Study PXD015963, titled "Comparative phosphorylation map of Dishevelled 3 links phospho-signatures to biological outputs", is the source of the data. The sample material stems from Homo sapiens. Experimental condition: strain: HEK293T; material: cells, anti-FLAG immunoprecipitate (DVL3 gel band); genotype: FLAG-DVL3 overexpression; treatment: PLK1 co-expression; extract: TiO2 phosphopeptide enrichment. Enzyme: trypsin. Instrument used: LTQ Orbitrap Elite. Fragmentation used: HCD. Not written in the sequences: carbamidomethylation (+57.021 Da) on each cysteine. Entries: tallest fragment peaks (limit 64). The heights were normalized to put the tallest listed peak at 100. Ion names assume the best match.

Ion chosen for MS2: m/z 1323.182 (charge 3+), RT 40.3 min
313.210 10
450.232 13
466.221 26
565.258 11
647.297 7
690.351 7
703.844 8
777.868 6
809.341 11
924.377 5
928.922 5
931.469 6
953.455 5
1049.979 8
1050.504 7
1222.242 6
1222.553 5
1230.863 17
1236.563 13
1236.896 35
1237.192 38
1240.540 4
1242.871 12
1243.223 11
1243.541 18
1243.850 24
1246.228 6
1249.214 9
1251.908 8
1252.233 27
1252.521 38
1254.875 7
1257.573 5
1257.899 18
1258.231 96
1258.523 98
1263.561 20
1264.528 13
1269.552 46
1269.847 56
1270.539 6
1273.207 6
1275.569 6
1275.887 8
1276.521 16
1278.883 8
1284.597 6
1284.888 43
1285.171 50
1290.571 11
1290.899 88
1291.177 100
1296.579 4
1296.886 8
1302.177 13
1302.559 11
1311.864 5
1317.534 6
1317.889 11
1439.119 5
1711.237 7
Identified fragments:
m/z 450.232: y4
m/z 565.258: y5 +D
m/z 809.341: y7 +ED
m/z 924.377: y8 +D
m/z 313.210: b2 +RR
m/z 466.221: b8²⁺
m/z 647.297: b12²⁺
m/z 703.844: b13²⁺ +L
m/z 928.922: b17²⁺
m/z 1049.979: b19²⁺ +LE
m/z 1439.119: b25²⁺
m/z 1275.569: b12-H2O
m/z 1317.534: p-NH3³⁺
Candidates:
  RREPGGYDSSSTLM[Oxidation]SSELETTS[Phospho]FFDS[Phospho]DEDDSTSR	0.25
  RREPGGYDSSSTLM[Oxidation]SSELET[Phospho]TSFFDS[Phospho]DEDDSTSR	0.20
  RREPGGYDSSSTLM[Oxidation]SSELETT[Phospho]SFFDS[Phospho]DEDDSTSR	0.15
  RREPGGYDSSSTLM[Oxidation]SSELET[Phospho]TS[Phospho]FFDSDEDDSTSR	0.05
The fragments leave the site open.